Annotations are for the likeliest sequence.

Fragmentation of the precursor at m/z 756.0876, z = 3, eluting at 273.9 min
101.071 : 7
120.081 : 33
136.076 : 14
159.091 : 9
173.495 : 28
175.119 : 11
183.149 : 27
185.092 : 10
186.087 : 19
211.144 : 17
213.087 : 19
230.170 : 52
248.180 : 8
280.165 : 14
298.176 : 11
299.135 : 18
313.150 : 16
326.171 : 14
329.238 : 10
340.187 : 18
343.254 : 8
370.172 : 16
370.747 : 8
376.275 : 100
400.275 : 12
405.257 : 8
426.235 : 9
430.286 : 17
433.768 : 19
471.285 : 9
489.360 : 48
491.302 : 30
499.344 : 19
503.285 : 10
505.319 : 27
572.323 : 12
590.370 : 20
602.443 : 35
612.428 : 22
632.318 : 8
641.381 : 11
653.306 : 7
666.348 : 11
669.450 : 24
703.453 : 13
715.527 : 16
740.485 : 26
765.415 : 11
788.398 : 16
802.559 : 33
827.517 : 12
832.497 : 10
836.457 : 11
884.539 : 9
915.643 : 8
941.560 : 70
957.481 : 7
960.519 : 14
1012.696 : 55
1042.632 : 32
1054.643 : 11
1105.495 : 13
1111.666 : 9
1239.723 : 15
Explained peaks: 376.28: y1; 491.30: y2; 590.37: y3; 703.45: y4; 832.50: y5; 1042.63: y7; 185.09: b2; 299.14: b3; 370.17: b4; 313.15: internal TNP; 340.19: internal PLE; 426.24: internal PSQL; 101.07: Q immonium; 230.17: cleaved tag
Candidate: [+42.0106]-AANATTNPSQLLPLELVDK[+229.1629]
Match confidence: 99%
Elemental formula: C97[13C]4H169N24[15N]O33
Calculated monoisotopic mass: 2265.2419 Da
Mass error: -0.4 ppm
Share of listed intensity explained: 28%
Bonds covered: 9 of 18
Precursor neutral mass: 2265.241 Da

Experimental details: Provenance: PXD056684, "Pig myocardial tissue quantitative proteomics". Origin (species): Sus scrofa domesticus. Sample details: strain: Large White; material: myocardial tissue. Digestion protease: trypsin. The instrument in this experiment was Orbitrap Fusion; ions were fragmented by HCD.